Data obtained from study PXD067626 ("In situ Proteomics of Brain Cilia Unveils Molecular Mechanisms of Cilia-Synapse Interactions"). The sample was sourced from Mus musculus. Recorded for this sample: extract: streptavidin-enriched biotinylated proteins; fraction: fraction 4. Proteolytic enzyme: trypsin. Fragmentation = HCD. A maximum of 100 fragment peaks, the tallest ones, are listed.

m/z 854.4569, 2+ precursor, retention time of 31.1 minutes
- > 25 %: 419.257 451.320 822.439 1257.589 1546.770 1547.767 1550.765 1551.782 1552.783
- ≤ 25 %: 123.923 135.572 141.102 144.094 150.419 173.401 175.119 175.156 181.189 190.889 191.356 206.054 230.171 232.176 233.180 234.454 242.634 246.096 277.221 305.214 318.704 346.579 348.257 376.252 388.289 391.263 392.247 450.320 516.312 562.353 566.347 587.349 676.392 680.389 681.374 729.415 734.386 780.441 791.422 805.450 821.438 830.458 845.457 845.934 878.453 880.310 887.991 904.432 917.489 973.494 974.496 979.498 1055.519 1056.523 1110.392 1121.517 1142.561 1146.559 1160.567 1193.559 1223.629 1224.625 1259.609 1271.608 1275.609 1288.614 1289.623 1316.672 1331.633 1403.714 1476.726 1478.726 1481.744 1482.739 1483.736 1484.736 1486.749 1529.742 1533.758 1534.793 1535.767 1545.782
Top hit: [+304.2071]-SGLNDSTYDK[+304.2071], probability 0.99
Modifications: a TMTpro tag on the N-terminus and a TMTpro tag on K10; Chemical formula: C61[13C]14H120N14[15N]4O26; Calculated monoisotopic mass: 1706.8972 Da; Error: +1.2 ppm; Intensity explained: 25%; Backbone bonds with an ion: 8 of 9; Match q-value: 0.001; Source protein: Adenylate cyclase type 5 (Adcy5, P84309); Organism: Mus musculus; Measured neutral mass: 1706.899 Da; Termini: one end was not made by the enzyme
Assignments: y1 at 451.32; y2 at 566.35; y3 at 729.42; y4 at 830.46; y5 at 917.49; y7 at 1146.56; y9 at 1316.67; b1 at 392.25; b3 at 562.35; b4 at 676.39; b5 at 791.42; b6 at 878.45; b7 at 979.50; b8 at 1142.56; b9 at 1257.59; precursor-H2O²⁺ at 845.46; cleaved tag at 305.21